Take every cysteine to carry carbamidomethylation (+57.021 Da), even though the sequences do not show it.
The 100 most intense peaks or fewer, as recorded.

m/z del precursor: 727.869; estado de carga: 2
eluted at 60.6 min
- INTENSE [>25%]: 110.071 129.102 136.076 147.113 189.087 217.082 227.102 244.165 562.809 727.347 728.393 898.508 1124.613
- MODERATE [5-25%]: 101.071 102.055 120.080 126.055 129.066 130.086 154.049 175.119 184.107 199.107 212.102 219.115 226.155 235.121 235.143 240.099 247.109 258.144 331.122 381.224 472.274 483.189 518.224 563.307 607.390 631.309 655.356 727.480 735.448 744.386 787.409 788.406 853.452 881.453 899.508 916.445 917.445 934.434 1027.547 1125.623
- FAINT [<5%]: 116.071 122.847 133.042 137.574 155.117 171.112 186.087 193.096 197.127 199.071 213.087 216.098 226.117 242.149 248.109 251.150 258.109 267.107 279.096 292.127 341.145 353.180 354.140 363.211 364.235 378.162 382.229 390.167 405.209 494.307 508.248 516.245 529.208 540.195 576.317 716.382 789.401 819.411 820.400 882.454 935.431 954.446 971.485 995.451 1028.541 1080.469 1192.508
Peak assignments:
m/z 147.113: y1
m/z 244.165: y2
m/z 381.224: y3
m/z 494.307: y4
m/z 607.390: y5
m/z 735.448: y6
m/z 898.508: y7
m/z 1027.547: y8
m/z 1124.613: y9
m/z 562.809: y9++
m/z 217.082: b2
m/z 331.122: b3
m/z 129.102: y1-H2O
m/z 130.086: y1-NH3
m/z 226.155: y2-H2O
m/z 363.211: y3-H2O
m/z 199.071: b2-H2O
m/z 540.195: b5-NH3
m/z 189.087: a2
m/z 184.107: internal-NP-CO
m/z 199.107: internal-PE-CO
m/z 212.102: internal-NP
m/z 227.102: internal-PE
m/z 242.149: internal-QL
m/z 251.150: internal-LH
m/z 292.127: internal-YQ
m/z 341.145: internal-ENP
m/z 364.235: internal-LLH
m/z 390.167: internal-PEY
m/z 518.224: internal-PEYQ
m/z 631.309: internal-PEYQL
m/z 744.386: internal-PEYQLL
m/z 101.071: imm(Q)
m/z 102.055: imm(E)
m/z 110.071: imm(H)
m/z 136.076: imm(Y)
m/z 382.229: y3 M+1
m/z 563.307: y9++ M+1
m/z 899.508: y7 M+1
m/z 1125.623: y9 M+1
Ranked matches:
* SENPEYQLLHPK (prob. 99%)
Theoretical neutral mass: 1453.7201 Da | Stretches of unproven order: S1-E2

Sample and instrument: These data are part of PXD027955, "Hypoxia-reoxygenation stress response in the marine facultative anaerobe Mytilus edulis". Species sampled: Mytilus edulis. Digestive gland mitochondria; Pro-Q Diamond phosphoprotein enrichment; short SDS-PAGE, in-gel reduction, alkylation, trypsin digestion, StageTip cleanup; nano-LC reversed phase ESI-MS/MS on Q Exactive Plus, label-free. Conditions of this sample: material: digestive gland mitochondria; extract: phosphoprotein enrichment; treatment: hypoxia-reoxygenation (10 min anoxia, 15 min reoxygenation). Digestion enzyme: trypsin.